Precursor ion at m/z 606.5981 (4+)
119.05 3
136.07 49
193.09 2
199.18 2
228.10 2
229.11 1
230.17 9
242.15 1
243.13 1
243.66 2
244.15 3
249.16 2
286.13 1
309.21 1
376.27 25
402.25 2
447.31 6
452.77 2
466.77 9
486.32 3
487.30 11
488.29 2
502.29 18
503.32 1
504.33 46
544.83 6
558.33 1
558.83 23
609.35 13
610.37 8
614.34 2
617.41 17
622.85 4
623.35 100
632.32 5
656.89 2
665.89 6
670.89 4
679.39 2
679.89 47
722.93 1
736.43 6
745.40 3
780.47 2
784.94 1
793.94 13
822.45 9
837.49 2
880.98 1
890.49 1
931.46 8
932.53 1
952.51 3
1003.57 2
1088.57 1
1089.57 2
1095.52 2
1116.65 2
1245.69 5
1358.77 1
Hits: {"[+229.1629]-SK[+229.1629]EEALELIN[+0.9840]GYIQK[+229.1629]": 0.99}
Matched intensity: 83%
Species: Mus musculus
Stretches of unproven order: S1-E3
Ions assigned:
  136.07 imm Y
  229.11 internal-IN[+0.9840]
  230.17 intact tag
  242.15 internal-IQ
  243.13 internal-LE
  244.15 y2-NH3++
  286.13 internal-IN[+0.9840]G
  309.21 y3++
  376.27 y1
  402.25 b3++
  466.77 b4++
  486.32 y2-H2O
  487.30 y2-NH3
  502.29 b5++
  504.33 y2
  558.83 b6++
  614.34 b7-H2O++
  617.41 y3
  623.35 b7++
  670.89 b8-H2O++
  679.89 b8++
  736.43 b9++
  780.47 y4
  784.94 b10-H2O++
  793.94 b10++
  822.45 b11++
  837.49 y5
  932.53 b4
  952.51 y6
  1003.57 b5
  1116.65 b6
  1245.69 b7
  1358.77 b8

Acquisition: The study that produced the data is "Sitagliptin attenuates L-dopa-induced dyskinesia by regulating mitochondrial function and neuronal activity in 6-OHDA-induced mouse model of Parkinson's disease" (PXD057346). Species sampled: Mus musculus. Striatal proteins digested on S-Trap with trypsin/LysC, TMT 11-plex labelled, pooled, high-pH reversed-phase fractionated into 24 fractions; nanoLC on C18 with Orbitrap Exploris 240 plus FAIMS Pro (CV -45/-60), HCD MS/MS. Experimental condition: run type: fraction series; material: striatum; mixed conditions: vehicle + L-dopa and sitagliptin + L-dopa; fraction: fraction 09. The peptides result from digestion with trypsin. Data were collected with HCD fragmentation on Orbitrap Exploris 240.